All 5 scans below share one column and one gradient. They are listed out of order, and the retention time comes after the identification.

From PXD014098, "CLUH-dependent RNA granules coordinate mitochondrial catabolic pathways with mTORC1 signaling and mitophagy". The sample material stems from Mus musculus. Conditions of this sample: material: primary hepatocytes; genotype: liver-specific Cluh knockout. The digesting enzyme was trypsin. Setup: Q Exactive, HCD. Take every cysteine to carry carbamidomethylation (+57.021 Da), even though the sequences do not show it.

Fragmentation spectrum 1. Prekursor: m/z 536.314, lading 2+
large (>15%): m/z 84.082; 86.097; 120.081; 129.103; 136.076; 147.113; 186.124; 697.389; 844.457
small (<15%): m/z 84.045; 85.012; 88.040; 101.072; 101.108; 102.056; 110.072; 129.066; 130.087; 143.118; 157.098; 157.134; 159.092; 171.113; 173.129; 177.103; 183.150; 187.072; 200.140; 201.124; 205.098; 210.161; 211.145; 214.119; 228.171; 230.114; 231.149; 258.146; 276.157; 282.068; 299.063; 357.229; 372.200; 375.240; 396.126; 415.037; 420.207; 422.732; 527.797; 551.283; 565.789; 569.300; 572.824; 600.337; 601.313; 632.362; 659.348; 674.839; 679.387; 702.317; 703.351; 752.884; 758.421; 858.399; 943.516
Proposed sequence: KVFPPNLEK
Assignment confidence: secure
Other candidates: none found
Explained peaks:
84.045,immonium E-H2O
84.082,immonium K-NH3
86.097,immonium L/I
101.108,a1
102.056,immonium E
120.081,immonium F
129.103,y1-H2O
130.087,y1-NH3
147.113,y1
210.161,b2-H2O
211.145,b2-NH3
228.171,b2
258.146,y2-H2O
276.157,y2
357.229,b3-H2O
375.240,b3
422.732,y7^2
527.797,parent-NH3^2
551.283,int PPNLE
600.337,y5
697.389,y6
844.457,y7
tR = 67.8 min

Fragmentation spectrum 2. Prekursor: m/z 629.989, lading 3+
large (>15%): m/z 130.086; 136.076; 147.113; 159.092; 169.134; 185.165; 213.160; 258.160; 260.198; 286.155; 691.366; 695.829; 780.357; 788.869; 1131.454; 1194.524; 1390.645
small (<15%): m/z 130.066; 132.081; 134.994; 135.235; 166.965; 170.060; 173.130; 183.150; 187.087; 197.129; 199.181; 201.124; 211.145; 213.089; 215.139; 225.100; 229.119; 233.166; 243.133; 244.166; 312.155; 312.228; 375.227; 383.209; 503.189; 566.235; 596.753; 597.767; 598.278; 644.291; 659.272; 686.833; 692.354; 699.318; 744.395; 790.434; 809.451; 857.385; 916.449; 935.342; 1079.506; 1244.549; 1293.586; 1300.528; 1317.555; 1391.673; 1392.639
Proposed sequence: VLVWPVDYSHWMN[Deamidated]IK
Assignment confidence: secure
Other candidates: none found
Explained peaks:
130.086,y1-NH3
136.076,immonium Y
147.113,y1
159.092,immonium W
169.134,int PV-CO
185.165,a2
197.129,int PV
201.124,int N[Deamidated]I-CO
213.160,b2
225.100,int SH
229.119,int N[Deamidated]I
258.160,int VW-CO
260.198,y2
286.155,int VW
312.155,int PVD
312.228,b3
375.227,y3
383.209,int VWP
503.189,int DYSH
597.767,y9^2
686.833,y11-H2O^2
692.354,y5
695.829,y11^2
780.357,y12-NH3^2
788.869,y12^2
809.451,b7
916.449,y7
1079.506,y8
1194.524,y9
1293.586,y10
1390.645,y11
tR = 199.9 min

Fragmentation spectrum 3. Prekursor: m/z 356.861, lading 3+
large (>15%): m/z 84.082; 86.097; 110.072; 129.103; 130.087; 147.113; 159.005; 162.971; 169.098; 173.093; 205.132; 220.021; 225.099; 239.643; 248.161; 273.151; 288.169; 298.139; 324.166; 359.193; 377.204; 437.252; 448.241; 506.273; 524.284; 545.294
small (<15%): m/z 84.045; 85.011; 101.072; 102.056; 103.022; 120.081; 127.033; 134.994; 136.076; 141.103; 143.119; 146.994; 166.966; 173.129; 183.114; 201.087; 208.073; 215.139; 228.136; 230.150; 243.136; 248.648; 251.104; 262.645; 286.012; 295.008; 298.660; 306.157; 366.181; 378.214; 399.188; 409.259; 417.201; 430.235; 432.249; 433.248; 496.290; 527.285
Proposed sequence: SHVLSPAETK
Assignment confidence: secure
Other candidates: none found
Explained peaks:
84.045,immonium E-H2O
84.082,immonium K-NH3
86.097,immonium L/I
102.056,immonium E
110.072,immonium H
129.103,y1-H2O
130.087,y1-NH3
141.103,int PA-CO
147.113,y1
169.098,int PA
173.093,int AE-CO
201.087,int AE
225.099,b2
230.150,y2-H2O
248.161,y2
262.645,b5^2
273.151,y5^2
298.139,int PAE
306.157,b3-H2O
324.166,b3
359.193,y3-H2O
377.204,y3
399.188,int PAET
409.259,a4
430.235,y4-H2O
437.252,b4
448.241,y4
496.290,a5
506.273,b5-H2O
524.284,b5
527.285,y5-H2O
545.294,y5
tR = 24.7 min

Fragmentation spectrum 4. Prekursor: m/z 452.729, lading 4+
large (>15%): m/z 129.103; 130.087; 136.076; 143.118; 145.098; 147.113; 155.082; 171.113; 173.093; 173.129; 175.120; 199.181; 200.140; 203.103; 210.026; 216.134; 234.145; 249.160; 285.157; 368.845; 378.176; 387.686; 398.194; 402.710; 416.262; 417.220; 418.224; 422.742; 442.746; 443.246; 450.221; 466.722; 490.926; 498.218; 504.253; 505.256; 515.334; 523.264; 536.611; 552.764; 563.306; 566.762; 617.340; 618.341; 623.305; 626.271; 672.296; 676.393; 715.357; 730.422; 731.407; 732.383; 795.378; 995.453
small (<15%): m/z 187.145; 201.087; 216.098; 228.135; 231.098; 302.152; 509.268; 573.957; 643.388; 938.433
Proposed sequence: AEHLRESN[Deamidated]GHLISESK
Assignment confidence: probable
Other candidates: none found
Explained peaks:
129.103,y1-H2O
130.087,y1-NH3
147.113,y1
173.093,a2
201.087,b2
216.134,y2-H2O
234.145,y2
378.176,b10^3
402.710,y14^4
450.221,y4
490.926,y13^3
536.611,y14^3
563.306,y5
566.762,b10^2
623.305,b11^2
676.393,y6
938.433,b8
995.453,b9
tR = 39.6 min

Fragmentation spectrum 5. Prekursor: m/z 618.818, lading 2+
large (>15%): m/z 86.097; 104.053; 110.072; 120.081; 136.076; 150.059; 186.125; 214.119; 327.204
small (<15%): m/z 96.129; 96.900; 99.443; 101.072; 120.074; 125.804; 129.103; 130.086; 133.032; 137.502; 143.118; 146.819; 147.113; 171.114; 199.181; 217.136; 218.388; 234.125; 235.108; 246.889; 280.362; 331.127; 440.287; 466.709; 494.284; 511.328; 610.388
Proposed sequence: NVLLAVSENFM
Assignment confidence: secure
Other candidates: none found
Explained peaks:
86.097,immonium L/I
104.053,immonium M
120.081,immonium F
143.118,int AV-CO
150.059,y1
171.114,int AV
186.125,a2
214.119,b2
327.204,b3
331.127,int SEN
440.287,b4
511.328,b5
610.388,b6
tR = 202.3 min